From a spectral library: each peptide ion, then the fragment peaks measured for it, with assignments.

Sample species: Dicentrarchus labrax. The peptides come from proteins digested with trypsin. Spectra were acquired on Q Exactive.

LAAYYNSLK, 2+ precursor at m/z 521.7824
74.061	5	?
84.045	4	?
84.081	16	imm K-NH3
86.097	100	imm L/I
87.056	2	imm N
101.071	4	?
110.072	4	?
115.087	2	?
120.081	12	?
129.102	20	y1-H2O
130.086	4	y1-NH3
136.076	18	imm Y
147.113	8	y1
157.134	39	a2
159.113	4	?
173.129	13	?
185.129	36	b2
207.113	8	internal AY-CO
211.144	3	?
235.108	2	internal AY
244.166	4	?
256.165	6	b3
260.197	2	y2
278.113	3	internal YN
298.097	5	?
299.062	3	?
301.059	4	?
347.135	3	internal YNS-H2O
347.229	6	y3
365.146	3	internal YNS
411.181	3	?
443.212	3	?
461.272	7	y4
487.268	3	?
624.335	12	y5
690.342	2	?
784.435	3	?
787.398	7	y6
858.435	10	y7
929.473	4	y8
ID confidence: high, 99%